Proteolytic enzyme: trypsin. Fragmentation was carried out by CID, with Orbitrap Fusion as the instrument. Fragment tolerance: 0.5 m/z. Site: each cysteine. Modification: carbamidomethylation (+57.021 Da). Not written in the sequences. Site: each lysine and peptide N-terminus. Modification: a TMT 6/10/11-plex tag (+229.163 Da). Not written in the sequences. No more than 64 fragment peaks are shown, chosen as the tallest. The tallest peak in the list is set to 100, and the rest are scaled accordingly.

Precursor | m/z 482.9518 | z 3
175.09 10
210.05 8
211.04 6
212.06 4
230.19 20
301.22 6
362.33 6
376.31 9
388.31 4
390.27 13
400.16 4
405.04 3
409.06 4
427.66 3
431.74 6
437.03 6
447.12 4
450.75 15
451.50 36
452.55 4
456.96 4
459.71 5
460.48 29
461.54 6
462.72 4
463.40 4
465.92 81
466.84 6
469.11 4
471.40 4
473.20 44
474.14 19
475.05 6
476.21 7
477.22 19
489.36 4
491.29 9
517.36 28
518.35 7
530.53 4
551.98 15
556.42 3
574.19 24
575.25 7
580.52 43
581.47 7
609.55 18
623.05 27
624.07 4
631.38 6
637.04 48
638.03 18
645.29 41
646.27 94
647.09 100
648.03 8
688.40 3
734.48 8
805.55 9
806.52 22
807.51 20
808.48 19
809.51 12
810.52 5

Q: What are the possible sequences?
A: ASEGGGGKGIR (confidence 99%)

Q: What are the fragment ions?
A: y1 (175.09), y8++ (465.92), y9++ (530.53), b1 (301.22), b2 (388.31), b3 (517.36), b5 (631.38), b6 (688.40), b8++ (551.98), b9++ (580.52), b10++ (637.04), a3 (489.36), b4 or y10++ (574.19), p-H2O+++ (477.22), b3 M+1 (518.35)

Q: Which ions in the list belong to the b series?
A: b1, b2, b3, b5, b6, b8, b9 and b10.

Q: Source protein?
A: Acetyl-CoA carboxylase 1 (ACACA, Q13085), residues 312 to 322 (not unique: other genes encoding it, 1).

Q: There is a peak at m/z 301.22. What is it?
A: mz=301.22; ion=b1; description=the first residue (A), charge 1+